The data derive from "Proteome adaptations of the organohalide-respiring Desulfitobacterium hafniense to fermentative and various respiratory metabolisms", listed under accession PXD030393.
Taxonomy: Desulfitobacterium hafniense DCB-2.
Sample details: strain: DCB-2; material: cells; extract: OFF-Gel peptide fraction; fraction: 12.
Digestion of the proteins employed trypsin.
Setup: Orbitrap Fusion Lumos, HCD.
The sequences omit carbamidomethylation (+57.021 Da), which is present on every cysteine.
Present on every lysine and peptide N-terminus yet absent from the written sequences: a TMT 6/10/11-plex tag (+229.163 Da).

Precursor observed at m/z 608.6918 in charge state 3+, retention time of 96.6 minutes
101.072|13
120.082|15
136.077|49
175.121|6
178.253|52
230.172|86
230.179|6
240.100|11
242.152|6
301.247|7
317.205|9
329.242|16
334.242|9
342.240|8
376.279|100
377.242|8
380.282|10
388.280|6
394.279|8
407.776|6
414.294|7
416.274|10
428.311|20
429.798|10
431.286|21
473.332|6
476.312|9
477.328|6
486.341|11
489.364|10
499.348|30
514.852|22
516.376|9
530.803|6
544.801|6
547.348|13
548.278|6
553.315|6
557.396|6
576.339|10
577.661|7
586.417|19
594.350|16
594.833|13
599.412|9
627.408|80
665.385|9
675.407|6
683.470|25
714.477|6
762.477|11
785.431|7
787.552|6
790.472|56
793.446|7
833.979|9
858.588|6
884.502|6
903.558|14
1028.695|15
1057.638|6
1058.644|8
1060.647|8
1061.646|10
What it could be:
1) VVAQYLQQAW(+31.99)K | highly likely, 90%
Modifications: dioxidation on W10; Formula: C79[13C]8H136N18[15N]2O22; Calculated mass: 1823.0347 Da; Error: +10.3 ppm; Taxon: Desulfitobacterium hafniense; Neutral mass: 1823.054 Da
Assigned peaks:
376.279	y1
230.172	whole tag
627.408	b4
790.472	b5
136.077	Imm-Y
499.348	b3
428.311	b2
329.242	b1
594.350	y2
903.558	b6
101.072	Imm-Q
762.477	a5
576.339	y2-H2O
665.385	y3
599.412	a4
301.247	a1
793.446	y4